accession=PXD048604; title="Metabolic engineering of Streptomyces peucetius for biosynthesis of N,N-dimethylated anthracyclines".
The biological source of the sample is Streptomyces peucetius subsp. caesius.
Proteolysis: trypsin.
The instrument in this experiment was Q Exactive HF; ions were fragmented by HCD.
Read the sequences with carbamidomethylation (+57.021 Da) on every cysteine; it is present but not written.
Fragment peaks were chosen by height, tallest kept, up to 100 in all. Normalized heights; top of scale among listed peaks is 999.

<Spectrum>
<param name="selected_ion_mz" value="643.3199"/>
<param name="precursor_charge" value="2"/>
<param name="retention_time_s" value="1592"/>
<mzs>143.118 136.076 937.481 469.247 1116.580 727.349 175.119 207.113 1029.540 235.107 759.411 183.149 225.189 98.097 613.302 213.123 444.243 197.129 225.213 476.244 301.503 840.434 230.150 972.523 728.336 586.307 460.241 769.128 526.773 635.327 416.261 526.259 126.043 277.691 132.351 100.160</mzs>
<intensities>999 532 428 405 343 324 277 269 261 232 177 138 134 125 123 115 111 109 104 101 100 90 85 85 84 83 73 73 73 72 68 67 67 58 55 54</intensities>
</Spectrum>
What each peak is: 136.076 (imm(Y)), 175.119 (y1), 207.113 (a2), 235.107 (b2), 460.241 (y8-H2O^2), 469.247 (y8^2), 476.244 (y4), 526.259 (y9^2), 613.302 (y5), 727.349 (y6), 840.434 (y7), 937.481 (y8)
What it could be:
- YANPLNHATER (0.99)
Mods: none
Chemical formula: C55H84N18O18
Theoretical neutral mass: 1284.6211 Da
Error: +3.2 ppm
Matched intensity: 45%
Bond coverage: 7 of 10
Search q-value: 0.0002
Protein: Putative cytochrome P450 (cyp0908, Q70AR6)
Organism: Streptomyces peucetius
Measured neutral mass: 1284.625 Da
Residues the ladder does not order: Y1-A2, A8-E10